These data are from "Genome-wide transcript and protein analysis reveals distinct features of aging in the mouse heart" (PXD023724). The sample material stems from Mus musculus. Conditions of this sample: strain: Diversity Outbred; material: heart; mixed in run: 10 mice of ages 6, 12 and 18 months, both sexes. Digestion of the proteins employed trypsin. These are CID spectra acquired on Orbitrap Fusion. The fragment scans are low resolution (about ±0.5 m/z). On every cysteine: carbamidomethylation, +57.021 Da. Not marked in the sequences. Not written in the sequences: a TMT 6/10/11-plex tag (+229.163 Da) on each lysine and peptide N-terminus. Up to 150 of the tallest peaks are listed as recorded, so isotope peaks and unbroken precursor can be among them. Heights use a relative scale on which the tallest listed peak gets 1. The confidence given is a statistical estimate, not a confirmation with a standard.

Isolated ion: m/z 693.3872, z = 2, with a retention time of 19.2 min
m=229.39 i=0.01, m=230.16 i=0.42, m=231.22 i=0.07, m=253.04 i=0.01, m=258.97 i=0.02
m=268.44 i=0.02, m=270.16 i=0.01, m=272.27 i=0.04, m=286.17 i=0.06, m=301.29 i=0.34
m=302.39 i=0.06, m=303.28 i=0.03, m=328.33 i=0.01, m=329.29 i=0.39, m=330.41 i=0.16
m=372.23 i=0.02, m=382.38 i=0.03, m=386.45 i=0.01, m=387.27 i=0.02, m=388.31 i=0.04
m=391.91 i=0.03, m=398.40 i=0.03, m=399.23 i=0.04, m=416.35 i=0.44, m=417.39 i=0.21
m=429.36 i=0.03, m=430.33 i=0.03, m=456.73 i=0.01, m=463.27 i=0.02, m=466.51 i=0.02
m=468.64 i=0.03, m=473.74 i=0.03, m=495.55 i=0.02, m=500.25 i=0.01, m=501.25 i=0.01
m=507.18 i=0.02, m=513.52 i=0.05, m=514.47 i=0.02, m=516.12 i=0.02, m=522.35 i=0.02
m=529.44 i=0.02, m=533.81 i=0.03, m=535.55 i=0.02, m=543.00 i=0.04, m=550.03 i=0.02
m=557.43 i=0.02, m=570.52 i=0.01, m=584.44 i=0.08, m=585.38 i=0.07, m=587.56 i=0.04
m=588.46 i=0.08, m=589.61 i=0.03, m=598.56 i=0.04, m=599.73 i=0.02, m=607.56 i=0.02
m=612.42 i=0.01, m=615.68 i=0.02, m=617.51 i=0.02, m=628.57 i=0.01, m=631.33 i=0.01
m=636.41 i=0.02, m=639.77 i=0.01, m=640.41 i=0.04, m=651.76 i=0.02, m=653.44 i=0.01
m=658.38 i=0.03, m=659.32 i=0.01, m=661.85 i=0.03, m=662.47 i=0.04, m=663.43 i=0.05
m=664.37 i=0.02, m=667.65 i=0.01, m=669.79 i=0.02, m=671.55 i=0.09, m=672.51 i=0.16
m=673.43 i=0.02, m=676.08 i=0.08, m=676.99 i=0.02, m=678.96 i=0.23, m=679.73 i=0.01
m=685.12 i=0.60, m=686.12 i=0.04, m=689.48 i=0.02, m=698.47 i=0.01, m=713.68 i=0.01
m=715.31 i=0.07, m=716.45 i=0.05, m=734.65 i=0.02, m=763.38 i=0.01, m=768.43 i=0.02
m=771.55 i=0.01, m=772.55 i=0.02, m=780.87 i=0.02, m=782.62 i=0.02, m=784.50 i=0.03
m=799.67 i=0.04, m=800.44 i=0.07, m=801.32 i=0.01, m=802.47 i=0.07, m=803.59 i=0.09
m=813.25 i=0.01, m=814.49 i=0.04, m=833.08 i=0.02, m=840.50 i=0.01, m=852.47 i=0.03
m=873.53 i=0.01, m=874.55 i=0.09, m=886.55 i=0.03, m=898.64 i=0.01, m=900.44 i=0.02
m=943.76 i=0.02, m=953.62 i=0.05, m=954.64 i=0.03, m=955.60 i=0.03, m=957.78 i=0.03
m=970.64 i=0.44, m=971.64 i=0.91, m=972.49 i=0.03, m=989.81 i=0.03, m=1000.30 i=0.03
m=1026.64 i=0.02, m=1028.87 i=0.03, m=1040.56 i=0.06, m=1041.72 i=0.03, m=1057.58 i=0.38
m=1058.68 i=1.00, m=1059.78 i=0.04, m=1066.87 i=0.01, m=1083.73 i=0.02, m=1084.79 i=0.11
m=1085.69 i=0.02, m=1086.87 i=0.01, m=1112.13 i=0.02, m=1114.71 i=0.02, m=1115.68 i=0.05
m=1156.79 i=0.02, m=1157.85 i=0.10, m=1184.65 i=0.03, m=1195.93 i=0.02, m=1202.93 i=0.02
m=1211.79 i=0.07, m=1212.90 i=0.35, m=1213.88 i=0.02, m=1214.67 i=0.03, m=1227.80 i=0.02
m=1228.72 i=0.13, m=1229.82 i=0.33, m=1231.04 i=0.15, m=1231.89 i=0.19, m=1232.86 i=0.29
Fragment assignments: 303.28: y2, 802.47: y7, 1057.58: y10, 329.29: b1, 584.44: b4, 671.55: b5, 799.67: b6, 1083.73: b9, 1211.79: b10, 784.50: y7-H2O, 1040.56: y10-NH3, 301.29: a1, 388.31: a2, 416.35: y3 or b2, 970.64: y9 or b8, 1041.72: y10-NH3 isotope
Plausible peptides:
1) VSPASQGNLQR (0.99)
Modified residues: only the fixed ones | Elemental formula: C55[13C]4H101N18[15N]O19 | Mass error: -2.0 ppm | Bonds covered: 6 of 10 | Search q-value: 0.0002 | Protein: Protein transport protein Sec31B (Sec31b, Q3TZ89) | Measured neutral mass: 1384.760 Da | Residues the ladder does not order: S2-A4, G7-L9